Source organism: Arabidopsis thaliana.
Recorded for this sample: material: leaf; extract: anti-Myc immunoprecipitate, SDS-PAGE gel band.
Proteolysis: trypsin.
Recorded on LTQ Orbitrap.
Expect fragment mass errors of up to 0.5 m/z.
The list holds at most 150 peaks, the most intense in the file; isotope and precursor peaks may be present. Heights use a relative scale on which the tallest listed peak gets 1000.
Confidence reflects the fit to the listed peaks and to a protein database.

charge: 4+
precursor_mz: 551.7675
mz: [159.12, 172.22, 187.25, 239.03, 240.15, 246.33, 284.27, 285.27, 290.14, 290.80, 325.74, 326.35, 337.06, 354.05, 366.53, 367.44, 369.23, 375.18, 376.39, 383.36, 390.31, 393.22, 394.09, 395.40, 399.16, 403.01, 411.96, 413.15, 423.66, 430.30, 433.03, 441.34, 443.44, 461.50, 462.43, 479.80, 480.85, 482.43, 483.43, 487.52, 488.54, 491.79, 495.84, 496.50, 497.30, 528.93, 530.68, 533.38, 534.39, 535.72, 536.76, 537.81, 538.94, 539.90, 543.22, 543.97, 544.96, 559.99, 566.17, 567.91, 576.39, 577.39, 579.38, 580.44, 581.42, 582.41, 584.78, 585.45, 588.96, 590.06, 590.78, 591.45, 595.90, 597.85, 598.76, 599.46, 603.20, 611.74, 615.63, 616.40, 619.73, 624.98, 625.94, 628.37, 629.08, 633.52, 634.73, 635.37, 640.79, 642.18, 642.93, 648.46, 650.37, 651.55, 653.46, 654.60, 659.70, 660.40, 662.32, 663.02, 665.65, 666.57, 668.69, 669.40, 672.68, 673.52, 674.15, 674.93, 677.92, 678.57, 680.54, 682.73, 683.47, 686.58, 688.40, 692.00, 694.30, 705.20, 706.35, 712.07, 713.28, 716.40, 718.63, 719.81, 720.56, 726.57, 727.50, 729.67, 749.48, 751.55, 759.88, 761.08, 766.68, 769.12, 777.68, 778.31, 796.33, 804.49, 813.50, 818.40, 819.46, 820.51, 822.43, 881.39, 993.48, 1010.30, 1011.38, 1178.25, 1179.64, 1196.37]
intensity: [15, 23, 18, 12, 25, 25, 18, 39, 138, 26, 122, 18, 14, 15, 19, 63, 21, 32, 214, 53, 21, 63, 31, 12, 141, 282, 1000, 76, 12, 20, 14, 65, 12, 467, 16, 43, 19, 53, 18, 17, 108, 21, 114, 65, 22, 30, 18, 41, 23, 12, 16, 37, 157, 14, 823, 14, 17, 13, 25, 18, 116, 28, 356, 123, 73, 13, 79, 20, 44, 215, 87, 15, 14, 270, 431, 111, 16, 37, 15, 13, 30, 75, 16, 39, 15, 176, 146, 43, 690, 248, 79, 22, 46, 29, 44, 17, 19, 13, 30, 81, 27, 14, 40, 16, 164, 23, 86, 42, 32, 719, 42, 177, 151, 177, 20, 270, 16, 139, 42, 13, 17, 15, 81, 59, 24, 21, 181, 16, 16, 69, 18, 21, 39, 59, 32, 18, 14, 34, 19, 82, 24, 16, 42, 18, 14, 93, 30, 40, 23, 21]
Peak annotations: 383.36 y3 | 482.43 y4 | 579.38 y5 | 290.14 y5^2 | 650.37 y6 | 325.74 y6^2 | 751.55 y7 | 376.39 y7^2 | 822.43 y8 | 411.96 y8^2 | 461.50 y9^2 | 597.85 y11^2 | 399.16 y11^3 | 662.32 y12^2 | 640.79 y17^3 | 678.57 y18^3 | 172.22 b2 | 285.27 b3 | 1010.30 b9 | 1196.37 b10 | 598.76 b10^2 | 642.18 b11^2 | 692.00 b12^2 | 727.50 b13^2 | 495.84 y10-H2O^2 | 682.73 b12-H2O^2 | 633.52 b11-H2O^2 or y6-NH3 | 483.43 y4 iso1 | 580.44 y5 iso1 | 1011.38 b9 iso1
Putative peptide: GNLSHQEN[+0.9840]EWSVATAPVHAR [fairly high]; GNLSHQ[+0.9840]ENEWSVATAPVHAR [very low]
Mods: deamidation on N8 | Molecular formula: C94H142N30O32 | Calculated mass: 2203.0406 Da | Explained intensity: 52% | Bonds covered: 12 of 19 | Protein match: Two-component response regulator-like APRR1 (APRR1, Q9LKL2) | Location: 191-210 | Taxon: Arabidopsis thaliana | Neutral mass: 2203.041 Da | Order not fixed by the main ion series: G1-N2, S4-N8, H18-R20